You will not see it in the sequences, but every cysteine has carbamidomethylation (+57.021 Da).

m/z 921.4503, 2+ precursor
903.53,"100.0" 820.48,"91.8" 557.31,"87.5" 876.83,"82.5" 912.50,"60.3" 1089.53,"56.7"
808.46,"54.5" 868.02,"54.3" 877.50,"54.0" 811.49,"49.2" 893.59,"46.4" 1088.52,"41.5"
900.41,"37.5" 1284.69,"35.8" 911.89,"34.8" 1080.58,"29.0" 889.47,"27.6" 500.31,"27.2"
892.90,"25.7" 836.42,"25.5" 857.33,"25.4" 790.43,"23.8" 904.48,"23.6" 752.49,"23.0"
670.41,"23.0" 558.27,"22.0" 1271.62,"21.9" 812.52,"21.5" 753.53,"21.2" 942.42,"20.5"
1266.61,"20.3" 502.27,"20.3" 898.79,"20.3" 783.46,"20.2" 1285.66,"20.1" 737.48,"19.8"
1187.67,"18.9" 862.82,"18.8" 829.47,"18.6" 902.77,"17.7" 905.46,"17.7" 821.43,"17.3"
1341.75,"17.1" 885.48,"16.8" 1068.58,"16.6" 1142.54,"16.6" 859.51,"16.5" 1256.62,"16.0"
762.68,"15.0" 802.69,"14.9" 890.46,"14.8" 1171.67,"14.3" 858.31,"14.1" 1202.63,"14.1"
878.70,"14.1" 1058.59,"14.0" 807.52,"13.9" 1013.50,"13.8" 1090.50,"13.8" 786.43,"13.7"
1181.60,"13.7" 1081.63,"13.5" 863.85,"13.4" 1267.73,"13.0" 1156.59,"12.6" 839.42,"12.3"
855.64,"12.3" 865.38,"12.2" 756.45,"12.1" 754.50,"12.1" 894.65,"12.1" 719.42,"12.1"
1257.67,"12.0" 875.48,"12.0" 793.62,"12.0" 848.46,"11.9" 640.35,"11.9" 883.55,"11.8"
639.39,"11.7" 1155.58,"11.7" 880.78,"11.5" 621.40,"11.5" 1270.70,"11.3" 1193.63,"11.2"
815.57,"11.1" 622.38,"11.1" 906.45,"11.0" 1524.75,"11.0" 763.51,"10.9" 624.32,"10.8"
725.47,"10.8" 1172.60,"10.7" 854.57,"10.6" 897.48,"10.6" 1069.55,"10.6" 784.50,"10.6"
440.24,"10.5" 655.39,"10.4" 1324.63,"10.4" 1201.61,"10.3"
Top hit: SLQELEELNMHLSDIA
Confidence in the match: confident, 99%
Runners-up: n/a
Elemental formula: C78H128N20O29S
Calculated monoisotopic mass: 1840.8877 Da
Error: -0.9 ppm
Explained intensity: 23%
Backbone bonds with an ion: 10 of 15
Measured neutral mass: 1840.886 Da
Residues whose order the peaks leave open: S1-L5, L12-S13
Matched peaks:
440.24  b(4)-18
500.31  y(5)-18
655.39  y(6)
786.43  y(7)
811.49  b(7)-18 or b(14)-18^2+
820.48  b(14)^2+
829.47  b(7)
876.83  b(15)^2+
900.41  y(8)
912.50  precursor-18^2+
942.42  b(8)
1013.50  y(9)
1142.54  y(10)
1187.67  b(10)
1271.62  y(11)
1324.63  b(11)
1524.75  b(13)

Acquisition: Sample conditions: run type: standard; material: synthetic tryptic peptide pool. Note that the data were acquired on Orbitrap Fusion ETD with CID fragmentation. The fragment scans are low resolution (about ±0.5 m/z). Sample: chemically synthesised peptides.